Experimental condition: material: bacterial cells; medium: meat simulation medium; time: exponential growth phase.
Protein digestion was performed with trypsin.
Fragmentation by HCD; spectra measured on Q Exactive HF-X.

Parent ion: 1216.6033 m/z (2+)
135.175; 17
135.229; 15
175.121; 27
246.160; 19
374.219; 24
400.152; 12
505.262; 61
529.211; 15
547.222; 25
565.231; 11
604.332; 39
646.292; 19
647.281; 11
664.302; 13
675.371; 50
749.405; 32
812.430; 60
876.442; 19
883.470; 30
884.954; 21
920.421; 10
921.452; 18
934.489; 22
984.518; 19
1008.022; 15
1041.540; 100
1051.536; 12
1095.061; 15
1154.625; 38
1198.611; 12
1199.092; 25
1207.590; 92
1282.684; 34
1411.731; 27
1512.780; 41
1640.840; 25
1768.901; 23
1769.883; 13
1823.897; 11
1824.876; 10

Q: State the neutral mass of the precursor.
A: 2431.192 Da; that is (m/z − 1.00728) times 2.

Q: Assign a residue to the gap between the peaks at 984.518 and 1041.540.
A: Here the gap is 57.022, a match for glycine (G) with its residue mass of 57.021.

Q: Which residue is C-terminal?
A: R = arginine.

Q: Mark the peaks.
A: 175.121 y(1), 246.160 y(2), 374.219 y(3), 505.262 y(4), 604.332 y(5), 675.371 y(6), 812.430 y(7), 883.470 y(8), 984.518 y(9), 1041.540 y(10), 1154.625 y(11), 1282.684 y(12), 1411.731 y(13), 1512.780 y(14), 1640.840 y(15), 1768.901 y(16), 884.954 y(16)^2+, 934.489 y(17)^2+, 1008.022 y(18)^2+, 1051.536 y(19)^2+, 1095.061 y(20)^2+, 565.231 b(5), 664.302 b(6), 920.421 b(8), 876.442 y(16)-NH3^2+, 400.152 b(4)-H2O, 547.222 b(5)-H2O, 646.292 b(6)-H2O, 647.281 b(6)-NH3, 1207.590 precursor-H2O^2+

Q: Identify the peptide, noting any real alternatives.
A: ENSSFVQQTEQLGTAHAVMQAR
Certainty: almost certain
Alternatives: none in contention

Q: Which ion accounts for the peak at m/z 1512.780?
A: Ion y(14) is the peak at m/z 1512.780: the last 14 residues (TEQLGTAHAVMQAR), charge 1+.

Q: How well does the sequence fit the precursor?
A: The calculated m/z equals 1216.5848; accordingly, the error equals +15.2 ppm.

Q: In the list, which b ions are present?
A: b5, b6 and b8.